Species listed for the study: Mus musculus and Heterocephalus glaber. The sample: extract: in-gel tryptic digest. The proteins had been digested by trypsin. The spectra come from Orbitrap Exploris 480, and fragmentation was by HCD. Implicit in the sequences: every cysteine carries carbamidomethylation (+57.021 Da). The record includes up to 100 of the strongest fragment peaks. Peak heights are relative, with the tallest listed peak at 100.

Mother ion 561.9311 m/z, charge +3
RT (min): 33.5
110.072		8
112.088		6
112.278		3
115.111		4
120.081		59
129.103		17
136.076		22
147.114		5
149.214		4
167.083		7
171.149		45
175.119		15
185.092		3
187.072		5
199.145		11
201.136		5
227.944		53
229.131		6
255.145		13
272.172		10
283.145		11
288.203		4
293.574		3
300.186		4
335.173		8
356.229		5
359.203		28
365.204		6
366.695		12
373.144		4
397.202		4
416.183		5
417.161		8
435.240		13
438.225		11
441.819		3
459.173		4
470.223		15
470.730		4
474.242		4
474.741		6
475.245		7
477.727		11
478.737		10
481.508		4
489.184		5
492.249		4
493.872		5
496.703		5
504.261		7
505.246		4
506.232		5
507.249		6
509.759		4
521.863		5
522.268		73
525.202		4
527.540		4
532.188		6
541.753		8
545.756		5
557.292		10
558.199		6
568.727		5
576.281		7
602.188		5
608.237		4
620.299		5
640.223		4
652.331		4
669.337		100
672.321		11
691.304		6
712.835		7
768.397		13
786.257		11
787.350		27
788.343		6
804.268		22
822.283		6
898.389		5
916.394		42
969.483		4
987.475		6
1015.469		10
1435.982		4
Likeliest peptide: KAEEVDDEVFYSPR (fairly high, 90%)
Modified residues: none | Formula: C74H110N18O27 | Calculated monoisotopic mass: 1682.7788 Da | Explained intensity: 49% | Cleavages seen: 9 of 13 | Neutral mass: 1682.771 Da
Marked peaks: 669.337 = y5, 522.268 = y4, 120.081 = Imm-F, 916.394 = b8, 359.203 = y3, 787.350 = b7, 136.076 = Imm-Y, 175.119 = y1, 255.145 = y2-NH3, 768.397 = y6, 672.321 = b6, 1015.469 = b9, 557.292 = b5, 272.172 = y2, 335.173 = y5(2+), 504.261 = y4-H2O, 167.083 = int(SP-H2O), 112.088 = Imm-R-NH3, 898.389 = b8-H2O, 459.173 = int(EVDD), 505.246 = y4-NH3, 185.092 = int(SP)